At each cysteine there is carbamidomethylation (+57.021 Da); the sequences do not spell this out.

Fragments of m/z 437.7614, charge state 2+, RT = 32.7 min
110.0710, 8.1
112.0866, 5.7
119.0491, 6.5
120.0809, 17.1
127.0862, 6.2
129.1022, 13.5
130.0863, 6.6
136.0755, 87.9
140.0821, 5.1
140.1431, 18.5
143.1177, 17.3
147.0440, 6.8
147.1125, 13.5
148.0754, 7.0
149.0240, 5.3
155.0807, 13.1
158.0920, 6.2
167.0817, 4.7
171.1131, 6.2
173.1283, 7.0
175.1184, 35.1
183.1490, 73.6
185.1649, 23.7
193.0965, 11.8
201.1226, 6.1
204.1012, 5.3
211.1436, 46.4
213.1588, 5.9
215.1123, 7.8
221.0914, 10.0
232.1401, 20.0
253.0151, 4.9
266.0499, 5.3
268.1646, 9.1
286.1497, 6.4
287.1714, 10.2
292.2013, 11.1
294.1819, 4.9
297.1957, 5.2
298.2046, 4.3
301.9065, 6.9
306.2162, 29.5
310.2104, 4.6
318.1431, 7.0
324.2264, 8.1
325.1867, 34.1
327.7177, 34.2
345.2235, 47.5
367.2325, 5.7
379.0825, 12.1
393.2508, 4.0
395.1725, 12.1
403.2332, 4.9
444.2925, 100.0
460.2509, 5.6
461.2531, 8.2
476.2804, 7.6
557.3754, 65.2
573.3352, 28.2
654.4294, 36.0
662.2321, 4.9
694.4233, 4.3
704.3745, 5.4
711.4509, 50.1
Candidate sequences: {"YGPLVIGR": "99%"}
PTMs: none | Elemental formula: C41H67N11O10 | Matched intensity: 68% | Measured neutral mass: 873.508 Da
Labelled peaks:
R-NH3 immonium 112.09
internal GP-CO 127.09
Y immonium 136.08
internal IG-CO 143.12
internal GP 155.08
y1-NH3+ 158.09
internal IG 171.11
y1+ 175.12
internal PL-CO 183.15
internal LV-CO 185.16
a2+ 193.10
internal PL 211.14
internal LV 213.16
y2-NH3+ 215.11
b2+ 221.09
y2+ 232.14
internal GPL 268.16
internal PLV 310.21
b3+ 318.14
y6++ 327.72
y3+ 345.22
internal GPLV 367.23
y4+ 444.29
y5+ 557.38
y6+ 654.43
y7-NH3+ 694.42
y7+ 711.45

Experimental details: Digestion of the proteins employed trypsin. The peptide ions were fragmented by HCD; the mass spectrometer was Q Exactive.